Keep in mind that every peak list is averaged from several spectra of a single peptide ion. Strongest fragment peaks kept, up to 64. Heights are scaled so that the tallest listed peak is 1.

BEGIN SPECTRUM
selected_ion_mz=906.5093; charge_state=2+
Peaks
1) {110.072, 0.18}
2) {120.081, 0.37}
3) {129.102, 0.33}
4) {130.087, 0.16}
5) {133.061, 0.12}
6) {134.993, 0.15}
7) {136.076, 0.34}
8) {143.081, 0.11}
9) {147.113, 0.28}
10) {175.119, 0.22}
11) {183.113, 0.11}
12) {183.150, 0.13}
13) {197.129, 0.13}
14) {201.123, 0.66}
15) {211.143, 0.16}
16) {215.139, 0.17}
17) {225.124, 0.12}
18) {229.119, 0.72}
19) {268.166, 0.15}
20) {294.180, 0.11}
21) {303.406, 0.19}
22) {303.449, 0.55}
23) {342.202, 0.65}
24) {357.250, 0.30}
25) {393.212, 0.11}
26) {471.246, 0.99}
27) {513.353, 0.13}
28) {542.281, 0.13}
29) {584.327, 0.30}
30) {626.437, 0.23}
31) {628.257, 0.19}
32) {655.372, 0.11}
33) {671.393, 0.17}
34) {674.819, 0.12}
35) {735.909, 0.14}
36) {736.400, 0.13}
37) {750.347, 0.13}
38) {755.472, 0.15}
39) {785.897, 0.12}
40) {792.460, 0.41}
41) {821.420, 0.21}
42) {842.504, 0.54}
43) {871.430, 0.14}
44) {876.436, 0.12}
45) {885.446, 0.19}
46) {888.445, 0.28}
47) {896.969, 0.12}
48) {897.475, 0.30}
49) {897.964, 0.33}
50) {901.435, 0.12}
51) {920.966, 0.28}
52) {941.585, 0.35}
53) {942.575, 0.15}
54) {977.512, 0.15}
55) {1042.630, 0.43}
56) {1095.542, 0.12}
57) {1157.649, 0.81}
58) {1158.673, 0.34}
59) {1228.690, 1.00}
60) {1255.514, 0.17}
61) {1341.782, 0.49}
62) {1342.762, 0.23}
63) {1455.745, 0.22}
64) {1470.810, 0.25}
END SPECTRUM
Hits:
* DILELADTVSELRPIK: 0.99
PTMs: none; Elemental formula: C80H138N20O27; Calculated monoisotopic mass: 1811.0040 Da; Backbone bonds with an ion: 13 of 15; Stretches of unproven order: D1-I2, P14-I15
Peaks accounted for: y1-H2O = 129.102, y1-NH3 = 130.087, y1 = 147.113, PI-CO internal = 183.150, a2 = 201.123, PI internal = 211.143, b2 = 229.119, b3 = 342.202, y3 = 357.250, b4 = 471.246, y4 = 513.353, b5 = 584.327, y5 = 626.437, b6 = 655.372, y12++ = 671.393, y13++ = 735.909, y13++ isotope = 736.400, y6 = 755.472, y14++ = 792.460, y7 = 842.504, b8 = 871.430, y8 = 941.585, y8 isotope = 942.575, y9 = 1042.630, y10 = 1157.649, y11 = 1228.690, y12 = 1341.782, b13 = 1455.745, y13 = 1470.810

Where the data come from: organism=Escherichia coli. Tandem mass spectra were obtained by HCD.